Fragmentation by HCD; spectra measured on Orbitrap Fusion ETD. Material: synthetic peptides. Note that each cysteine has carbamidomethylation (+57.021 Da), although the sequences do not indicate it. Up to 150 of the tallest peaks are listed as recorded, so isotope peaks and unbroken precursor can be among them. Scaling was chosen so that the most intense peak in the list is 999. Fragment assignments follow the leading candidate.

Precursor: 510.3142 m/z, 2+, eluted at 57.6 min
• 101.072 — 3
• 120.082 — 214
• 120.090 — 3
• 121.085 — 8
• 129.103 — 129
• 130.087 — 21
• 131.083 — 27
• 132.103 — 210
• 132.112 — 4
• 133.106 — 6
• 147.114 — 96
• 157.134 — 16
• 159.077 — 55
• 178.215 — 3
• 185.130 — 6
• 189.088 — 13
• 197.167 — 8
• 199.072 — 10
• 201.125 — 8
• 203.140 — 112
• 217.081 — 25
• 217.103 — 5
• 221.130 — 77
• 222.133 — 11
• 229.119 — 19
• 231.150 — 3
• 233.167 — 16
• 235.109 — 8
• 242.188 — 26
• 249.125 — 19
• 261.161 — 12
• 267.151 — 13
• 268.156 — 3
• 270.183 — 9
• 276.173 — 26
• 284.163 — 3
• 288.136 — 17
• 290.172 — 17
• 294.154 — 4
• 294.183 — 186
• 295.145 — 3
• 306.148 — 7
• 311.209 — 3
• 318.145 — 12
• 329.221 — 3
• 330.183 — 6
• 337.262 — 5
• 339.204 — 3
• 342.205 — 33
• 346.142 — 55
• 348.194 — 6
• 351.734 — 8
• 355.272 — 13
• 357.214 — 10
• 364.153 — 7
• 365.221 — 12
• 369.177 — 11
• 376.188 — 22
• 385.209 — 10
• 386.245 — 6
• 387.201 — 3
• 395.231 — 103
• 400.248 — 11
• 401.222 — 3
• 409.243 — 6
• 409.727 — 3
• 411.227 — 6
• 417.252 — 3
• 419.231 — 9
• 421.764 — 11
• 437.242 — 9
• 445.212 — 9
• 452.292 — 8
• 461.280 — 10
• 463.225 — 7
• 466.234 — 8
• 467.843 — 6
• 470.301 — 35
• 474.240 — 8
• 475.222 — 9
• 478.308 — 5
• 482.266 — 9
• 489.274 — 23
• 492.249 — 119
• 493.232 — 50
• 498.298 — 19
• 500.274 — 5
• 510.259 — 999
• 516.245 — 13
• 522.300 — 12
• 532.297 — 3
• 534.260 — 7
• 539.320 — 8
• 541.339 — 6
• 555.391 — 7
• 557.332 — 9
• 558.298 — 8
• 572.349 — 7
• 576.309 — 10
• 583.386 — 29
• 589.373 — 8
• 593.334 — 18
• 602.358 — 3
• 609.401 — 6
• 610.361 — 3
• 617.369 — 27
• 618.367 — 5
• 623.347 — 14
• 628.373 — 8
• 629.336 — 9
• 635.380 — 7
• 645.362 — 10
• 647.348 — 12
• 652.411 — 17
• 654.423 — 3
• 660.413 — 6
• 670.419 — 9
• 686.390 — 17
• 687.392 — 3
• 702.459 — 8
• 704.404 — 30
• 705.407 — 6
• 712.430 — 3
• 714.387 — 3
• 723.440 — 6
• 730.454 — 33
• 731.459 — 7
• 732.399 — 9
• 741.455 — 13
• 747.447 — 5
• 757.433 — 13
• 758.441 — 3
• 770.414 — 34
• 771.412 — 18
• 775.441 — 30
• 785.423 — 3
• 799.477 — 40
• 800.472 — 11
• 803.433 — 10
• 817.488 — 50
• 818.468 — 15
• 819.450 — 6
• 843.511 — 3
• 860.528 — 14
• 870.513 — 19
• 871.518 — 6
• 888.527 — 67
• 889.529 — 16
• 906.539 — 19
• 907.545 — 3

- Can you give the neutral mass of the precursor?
  Evaluating 2 × (m/z − 1.00728) gives 1018.614 Da.

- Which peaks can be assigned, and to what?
  y1+ +L at 132.103 | y2+ +A at 203.140 | y3+ +S at 290.172 | y4+ +F at 437.242 | y8+ at 906.539 | b2+ +IK at 242.188 | b3+ +L at 355.272 | b4+ +D at 470.301 | b5+ +L at 583.386 | b6+ +F at 730.454 | b7+ +S at 817.488 | b8+ +A at 888.527 | y2-H2O+ at 185.130 | y4-H2O+ at 419.231 | y6-H2O+ at 647.348 | b3-H2O+ at 337.262 | b4-H2O+ at 452.292 | b6-NH3++ at 357.214 | b7-H2O+ at 799.477 | b8-H2O+ at 870.513 | a5+ at 555.391 | a6+ at 702.459 | a8+ at 860.528 | FSA-H2O internal at 288.136 | FSA internal at 306.148 | LFS-H2O internal at 330.183 | LDL internal at 342.205 | LFS internal at 348.194 | DLF internal at 376.188 | DLFS internal at 463.225 | LDLF internal at 489.274 | imm(F) at 120.082 | imm(F) isotope at 121.085 | y1+ isotope at 133.106 | b6+ isotope at 731.459 | b7-H2O+ isotope at 800.472 | b8-H2O+ isotope at 871.518 | b8+ isotope at 889.529 | y8+ isotope at 907.545

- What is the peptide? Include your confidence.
  IKLDLFSAL
Assignment confidence: secure